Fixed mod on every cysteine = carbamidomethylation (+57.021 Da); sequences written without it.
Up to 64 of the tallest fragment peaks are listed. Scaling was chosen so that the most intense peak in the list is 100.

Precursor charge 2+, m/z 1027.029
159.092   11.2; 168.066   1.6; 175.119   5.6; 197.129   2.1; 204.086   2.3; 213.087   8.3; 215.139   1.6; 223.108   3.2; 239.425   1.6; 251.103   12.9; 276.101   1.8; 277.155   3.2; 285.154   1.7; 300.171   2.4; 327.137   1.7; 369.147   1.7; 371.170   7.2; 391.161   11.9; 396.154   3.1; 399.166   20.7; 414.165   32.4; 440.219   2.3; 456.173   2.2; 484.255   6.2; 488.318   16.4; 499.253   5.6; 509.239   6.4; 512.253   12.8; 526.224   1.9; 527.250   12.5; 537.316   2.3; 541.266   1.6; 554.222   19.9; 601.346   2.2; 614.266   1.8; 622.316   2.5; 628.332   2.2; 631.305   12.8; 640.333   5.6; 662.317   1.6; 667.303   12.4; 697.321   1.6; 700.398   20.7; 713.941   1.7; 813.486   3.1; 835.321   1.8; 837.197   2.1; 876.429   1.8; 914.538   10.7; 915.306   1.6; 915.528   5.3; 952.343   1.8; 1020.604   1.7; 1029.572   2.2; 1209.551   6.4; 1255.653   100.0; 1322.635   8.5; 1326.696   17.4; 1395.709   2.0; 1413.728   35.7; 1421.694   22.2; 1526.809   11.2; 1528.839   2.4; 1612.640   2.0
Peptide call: SYYLLSAPEDTIPDSLLR
ID confidence: low
Runners-up: SYYLLSAPEDTIPDSLIR, low
The sequence fits with Ile and with Leu.
Peaks accounted for for the first candidate:
175.119  y1+
488.318  y4+
700.398  y6+
813.486  y7+
914.538  y8+
1029.572  y9+
1255.653  y11+
628.332  y11++
1326.696  y12+
1413.728  y13+
1526.809  y14+
251.103  b2+
414.165  b3+
527.250  b4+
640.333  b5+
1395.709  y13-H2O+
396.154  b3-H2O+
509.239  b4-H2O+
622.316  b5-H2O+
223.108  a2+
499.253  a4+
197.129  int(TI-H2O)
213.087  int(PD)
215.139  int(TI)
277.155  int(YL)
327.137  int(YY)
440.219  int(YYL)

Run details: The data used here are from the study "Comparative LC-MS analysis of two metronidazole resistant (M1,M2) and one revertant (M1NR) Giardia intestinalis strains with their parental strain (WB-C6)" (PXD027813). Species: Giardia lamblia ATCC 50803. Recorded for this sample: material: trophozoite cells; medium: TYI-S-33; strain: WB-C6; genotype: parental, metronidazole sensitive. The protein sample was treated with trypsin for digestion. How were the spectra acquired? On Q Exactive Plus, using HCD.